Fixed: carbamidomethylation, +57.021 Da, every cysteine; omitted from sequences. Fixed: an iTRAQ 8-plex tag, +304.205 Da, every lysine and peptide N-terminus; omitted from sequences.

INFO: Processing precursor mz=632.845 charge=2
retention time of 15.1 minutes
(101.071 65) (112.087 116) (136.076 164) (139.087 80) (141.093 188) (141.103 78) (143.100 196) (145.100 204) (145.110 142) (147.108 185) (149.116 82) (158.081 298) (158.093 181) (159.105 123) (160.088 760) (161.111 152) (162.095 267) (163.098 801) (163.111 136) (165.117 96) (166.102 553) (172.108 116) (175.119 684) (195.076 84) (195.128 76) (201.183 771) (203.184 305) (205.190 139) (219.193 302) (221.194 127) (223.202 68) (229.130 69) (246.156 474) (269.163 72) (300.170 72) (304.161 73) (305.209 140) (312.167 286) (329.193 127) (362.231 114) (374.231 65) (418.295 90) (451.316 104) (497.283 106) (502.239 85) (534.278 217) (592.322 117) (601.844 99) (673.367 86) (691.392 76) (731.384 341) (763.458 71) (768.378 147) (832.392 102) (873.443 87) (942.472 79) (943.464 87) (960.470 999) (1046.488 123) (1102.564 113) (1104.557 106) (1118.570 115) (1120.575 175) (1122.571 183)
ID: SAQ(+0.98)VAQEAR
Probability correct: 0.70
Measured neutral mass: 1263.675 Da
Peak labels: 101.07 is imm. Q, 112.09 is imm. R-17, 158.09 is y1-17, 175.12 is y1, 229.13 is y2-17, 246.16 is y2, 592.32 is b3, 673.37 is y6, 691.39 is b4, 873.44 is y8

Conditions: The material is from Microcystis aeruginosa. Cells ground in liquid nitrogen, TCA/acetone precipitation, SDT lysis, FASP trypsin digestion, 8-plex iTRAQ labelling, pooled, SCX fractionation into 15 fractions, C18 nanoLC-MS/MS (60 min) on Q Exactive, positive mode, top-10 HCD. Experimental condition: strain: FACHB-905; material: cells; medium: BG-11 with varied phosphorus; time: 7 days; mixed conditions: phosphorus 5.4 mg/L (2 replicates), 0.054 mg/L (3 replicates), 0 mg/L (3 replicates); fraction: SCX fraction 5. Cleavage enzyme: trypsin. Which instrument and fragmentation? Q Exactive HF and HCD.